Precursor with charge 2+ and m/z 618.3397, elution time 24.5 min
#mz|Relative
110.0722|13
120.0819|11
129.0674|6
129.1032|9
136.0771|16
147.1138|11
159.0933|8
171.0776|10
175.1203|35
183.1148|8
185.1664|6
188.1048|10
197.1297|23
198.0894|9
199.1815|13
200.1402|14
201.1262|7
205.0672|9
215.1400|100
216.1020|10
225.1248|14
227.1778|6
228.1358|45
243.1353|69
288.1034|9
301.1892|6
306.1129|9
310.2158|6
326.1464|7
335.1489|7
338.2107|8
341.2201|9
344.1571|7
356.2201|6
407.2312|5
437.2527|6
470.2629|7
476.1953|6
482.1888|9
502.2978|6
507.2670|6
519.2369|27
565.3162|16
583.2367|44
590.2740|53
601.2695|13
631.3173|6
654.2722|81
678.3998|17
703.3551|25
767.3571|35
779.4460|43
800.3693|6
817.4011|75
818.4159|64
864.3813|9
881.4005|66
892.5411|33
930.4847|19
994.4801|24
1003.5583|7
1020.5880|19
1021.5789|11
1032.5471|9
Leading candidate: NTQLTLQVYR
ID confidence: confident, 99%
PTMs: none
Formula: C54H90N16O17
Monoisotopic mass: 1234.6670 Da
Cleavages seen: 7 of 9
From protein: Tripartite motif-containing protein 14 (TRIM14, Q14142)
Position in protein: 136-145
Stretches of unproven order: N1-T2, V8-Y9
Matched peaks:
Imm-Y 136.0771
y1 175.1203
a2 188.1048
b2-H2O 198.0894
b2 216.1020
b3-H2O 326.1464
b3 344.1571
y3 437.2527
y4 565.3162
y5 678.3998
y6 779.4460
y7 892.5411
y8-NH3 1003.5583
y8 1020.5880

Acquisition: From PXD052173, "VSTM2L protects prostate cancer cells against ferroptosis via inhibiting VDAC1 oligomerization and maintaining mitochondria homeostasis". Species: Homo sapiens. Protease for the digest: trypsin. Instrument used: Q Exactive HF. Fragmentation used: HCD.